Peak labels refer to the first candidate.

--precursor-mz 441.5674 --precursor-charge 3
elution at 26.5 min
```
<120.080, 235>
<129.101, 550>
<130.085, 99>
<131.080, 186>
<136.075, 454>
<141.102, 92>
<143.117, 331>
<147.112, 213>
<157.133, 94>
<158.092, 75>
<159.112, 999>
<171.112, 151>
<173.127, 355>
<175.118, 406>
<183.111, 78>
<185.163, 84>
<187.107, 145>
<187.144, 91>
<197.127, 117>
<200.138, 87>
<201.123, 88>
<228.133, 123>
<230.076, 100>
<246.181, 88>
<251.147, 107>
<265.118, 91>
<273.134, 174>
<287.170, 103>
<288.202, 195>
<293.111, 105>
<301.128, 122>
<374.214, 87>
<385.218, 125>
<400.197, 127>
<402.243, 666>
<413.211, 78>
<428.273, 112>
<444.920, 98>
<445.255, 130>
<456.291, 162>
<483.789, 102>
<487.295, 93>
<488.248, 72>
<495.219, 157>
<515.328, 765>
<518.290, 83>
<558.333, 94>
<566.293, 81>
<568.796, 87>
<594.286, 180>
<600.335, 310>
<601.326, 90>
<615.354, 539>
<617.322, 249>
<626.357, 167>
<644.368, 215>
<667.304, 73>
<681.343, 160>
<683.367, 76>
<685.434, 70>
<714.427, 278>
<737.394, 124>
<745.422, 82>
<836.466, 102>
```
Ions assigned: 129.101: y1-H2O+, 130.085: y1-NH3+, 147.112: y1+, 159.112: a2+, 187.107: b2+, 246.181: y2+, 568.796: y9++, 600.335: y5+, 737.394: y6+, 836.466: y7+
First choice: SVNWVHPQEVK [99%]
Calculated mass: 1321.6779 Da; Error: +1.9 ppm; Share of listed intensity explained: 23%; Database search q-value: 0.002; Protein match: Phosphatidylinositol 3-kinase catalytic subunit type 3 (vps-34, Q9TXI7); Residues: 356-366

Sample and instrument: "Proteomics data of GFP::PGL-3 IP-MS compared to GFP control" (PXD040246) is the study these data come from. Organism(s): Caenorhabditis elegans. The sample: material: embryos; treatment: heat stress (26 °C); extract: GFP-Trap immunoprecipitation. Proteolytic enzyme: trypsin. Tandem mass spectra were obtained on Orbitrap Exploris 480 by means of HCD fragmentation.